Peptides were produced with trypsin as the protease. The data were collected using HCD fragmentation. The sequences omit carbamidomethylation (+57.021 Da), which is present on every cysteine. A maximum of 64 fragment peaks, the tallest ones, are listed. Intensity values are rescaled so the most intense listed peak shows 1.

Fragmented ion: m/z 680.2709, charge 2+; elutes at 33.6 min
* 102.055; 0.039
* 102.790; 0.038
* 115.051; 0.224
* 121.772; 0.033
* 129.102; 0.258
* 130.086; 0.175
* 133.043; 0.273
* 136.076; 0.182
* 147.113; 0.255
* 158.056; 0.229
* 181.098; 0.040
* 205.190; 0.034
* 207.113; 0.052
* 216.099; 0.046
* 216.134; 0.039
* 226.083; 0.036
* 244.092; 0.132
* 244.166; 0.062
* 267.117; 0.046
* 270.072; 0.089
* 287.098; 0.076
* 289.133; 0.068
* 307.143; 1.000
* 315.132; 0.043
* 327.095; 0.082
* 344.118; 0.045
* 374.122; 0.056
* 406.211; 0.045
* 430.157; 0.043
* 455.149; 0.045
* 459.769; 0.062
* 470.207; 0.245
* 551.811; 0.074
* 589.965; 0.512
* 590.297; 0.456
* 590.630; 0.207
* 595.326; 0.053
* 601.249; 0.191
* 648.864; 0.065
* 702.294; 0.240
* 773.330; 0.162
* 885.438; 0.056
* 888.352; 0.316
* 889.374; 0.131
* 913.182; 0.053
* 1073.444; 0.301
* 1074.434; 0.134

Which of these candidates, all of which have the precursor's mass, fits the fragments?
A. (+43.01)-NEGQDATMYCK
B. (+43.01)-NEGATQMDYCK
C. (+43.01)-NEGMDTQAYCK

Selected: A, (+43.01)-NEGQDATMYCK.

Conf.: 99%
Assigned peaks:
102.06  Imm-E
129.10  y1-H2O+
130.09  y1-NH3+
133.04  Imm-C(cam)
136.08  Imm-Y
147.11  y1+
158.06  b1+
216.10  internal QD-CO
244.09  internal QD
270.07  b2-NH3+
287.10  b2+
289.13  y2-H2O+
307.14  y2+
315.13  internal EGQ
327.10  b3-NH3+
344.12  b3+
430.16  internal EGQD
455.15  b4-NH3+
470.21  y3+
601.25  y4+
702.29  y5+
773.33  y6+
888.35  y7+
1073.44  y9+